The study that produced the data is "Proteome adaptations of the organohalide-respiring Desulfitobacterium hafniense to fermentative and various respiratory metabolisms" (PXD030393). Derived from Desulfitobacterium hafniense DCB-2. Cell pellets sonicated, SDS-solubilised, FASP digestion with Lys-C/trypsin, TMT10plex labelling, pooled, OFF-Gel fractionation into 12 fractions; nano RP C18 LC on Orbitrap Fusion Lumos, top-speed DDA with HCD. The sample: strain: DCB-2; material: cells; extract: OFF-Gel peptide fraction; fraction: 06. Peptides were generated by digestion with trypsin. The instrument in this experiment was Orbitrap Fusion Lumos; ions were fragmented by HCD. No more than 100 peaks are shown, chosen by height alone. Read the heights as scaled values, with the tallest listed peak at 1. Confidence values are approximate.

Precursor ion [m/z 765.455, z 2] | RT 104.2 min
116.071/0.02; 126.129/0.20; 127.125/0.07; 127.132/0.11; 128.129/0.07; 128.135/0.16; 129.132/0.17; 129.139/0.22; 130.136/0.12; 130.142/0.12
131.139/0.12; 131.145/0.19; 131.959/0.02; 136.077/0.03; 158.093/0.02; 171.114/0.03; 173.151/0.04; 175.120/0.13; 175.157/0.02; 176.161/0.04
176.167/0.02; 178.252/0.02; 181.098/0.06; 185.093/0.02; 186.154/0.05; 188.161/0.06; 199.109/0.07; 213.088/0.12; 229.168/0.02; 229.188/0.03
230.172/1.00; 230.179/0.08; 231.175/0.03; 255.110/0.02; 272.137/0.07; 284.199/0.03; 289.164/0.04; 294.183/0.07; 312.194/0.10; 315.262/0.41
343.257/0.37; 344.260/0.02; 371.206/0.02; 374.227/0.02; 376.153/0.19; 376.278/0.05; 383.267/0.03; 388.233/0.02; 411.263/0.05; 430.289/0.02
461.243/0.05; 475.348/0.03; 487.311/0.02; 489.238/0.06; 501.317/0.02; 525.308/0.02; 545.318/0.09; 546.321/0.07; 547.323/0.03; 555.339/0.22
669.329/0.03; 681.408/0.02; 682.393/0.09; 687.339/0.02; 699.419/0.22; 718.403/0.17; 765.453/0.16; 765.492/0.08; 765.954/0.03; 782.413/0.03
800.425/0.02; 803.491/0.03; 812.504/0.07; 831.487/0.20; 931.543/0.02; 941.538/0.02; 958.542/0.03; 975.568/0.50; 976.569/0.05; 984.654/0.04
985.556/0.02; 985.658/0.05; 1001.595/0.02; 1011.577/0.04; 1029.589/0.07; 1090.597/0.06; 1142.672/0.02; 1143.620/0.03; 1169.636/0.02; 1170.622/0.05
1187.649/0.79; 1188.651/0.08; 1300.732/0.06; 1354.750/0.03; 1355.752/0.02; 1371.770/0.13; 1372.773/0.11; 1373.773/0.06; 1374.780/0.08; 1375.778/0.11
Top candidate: (+229.16)-LPDYLPTIVNR
ID confidence: 0.99
Close rivals: none
Modifications: a TMT 6/10/11-plex tag on the N-terminus
Calculated mass: 1528.8816 Da
Explained intensity: 81%
Stretches of unproven order: P6-T7
What each peak is:
  126.129 tag reporter
  127.125 tag reporter
  127.132 tag reporter
  128.129 tag reporter
  128.135 tag reporter
  129.132 tag reporter
  129.139 tag reporter
  130.136 tag reporter
  130.142 tag reporter
  131.139 tag reporter
  131.145 tag reporter
  136.077 immonium Y
  158.093 y1-NH3
  171.114 int. PT-CO
  175.120 y1
  181.098 int. PT-H2O
  185.093 int. PD-CO
  199.109 int. PT
  213.088 int. PD
  230.172 tag ion
  231.175 tag ion 13C
  272.137 y2-NH3
  289.164 y2
  294.183 int. LPT-H2O
  312.194 int. LPT
  315.262 a1
  343.257 b1
  344.260 b1 13C
  371.206 y3-NH3
  376.153 int. PDY
  388.233 y3
  411.263 int. PTIV
  489.238 int. PDYL
  501.317 y4
  525.308 int. PTIVN
  555.339 b3
  681.408 y6-H2O
  682.393 y6-NH3
  687.339 int. PDYLPT
  699.419 y6
  718.403 b4
  765.453 precursor++
  765.954 precursor++ 13C
  803.491 a5
  812.504 y7
  831.487 b5
  958.542 y8-NH3
  975.568 y8
  976.569 y8 13C
  1001.595 a7
  1011.577 b7-H2O
  1029.589 b7
  1090.597 y9
  1142.672 b8
  1169.636 y10-H2O
  1170.622 y10-NH3
  1187.649 y10
  1188.651 y10 13C